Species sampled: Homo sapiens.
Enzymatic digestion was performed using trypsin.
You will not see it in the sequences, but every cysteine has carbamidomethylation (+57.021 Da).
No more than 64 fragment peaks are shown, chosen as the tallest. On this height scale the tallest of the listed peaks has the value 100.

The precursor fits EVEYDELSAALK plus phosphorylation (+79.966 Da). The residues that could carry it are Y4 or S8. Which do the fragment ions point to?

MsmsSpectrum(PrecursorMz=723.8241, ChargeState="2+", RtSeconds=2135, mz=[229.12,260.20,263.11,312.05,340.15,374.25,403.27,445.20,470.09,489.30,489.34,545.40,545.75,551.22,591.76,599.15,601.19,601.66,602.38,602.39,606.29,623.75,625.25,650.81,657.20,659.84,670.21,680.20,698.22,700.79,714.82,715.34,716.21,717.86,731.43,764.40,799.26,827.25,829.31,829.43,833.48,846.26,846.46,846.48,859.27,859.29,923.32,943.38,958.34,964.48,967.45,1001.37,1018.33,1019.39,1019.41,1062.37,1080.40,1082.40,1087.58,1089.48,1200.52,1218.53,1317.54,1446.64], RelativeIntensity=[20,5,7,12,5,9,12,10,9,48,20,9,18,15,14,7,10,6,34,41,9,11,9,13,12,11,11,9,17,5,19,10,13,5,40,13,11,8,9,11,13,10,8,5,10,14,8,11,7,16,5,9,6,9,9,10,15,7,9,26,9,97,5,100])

Take y5 at 489.30, y6 at 602.39 and y7 at 731.43: this evidence fits Y4 and not S8. The modification sits at Y4, so the peptide is EVEY(+79.97)DELSAALK.

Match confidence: 99%
Explained peaks: 1446.64 (precursor) | 1218.53 (y10) | 489.30 (y5) | 602.39 (y6) | 731.43 (y7) | 1089.48 (y9) | 229.12 (b2) | 714.82 (precursor-H2O^2+) | 716.21 (b5) | 829.43 (y8-NH3) | 601.19 (b4) | 445.20 (internal DELS) | 1200.52 (y10-H2O) | 827.25 (b6-H2O) | 846.46 (y8) | 958.34 (b7) | 340.15 (b3-H2O) | 260.20 (y2)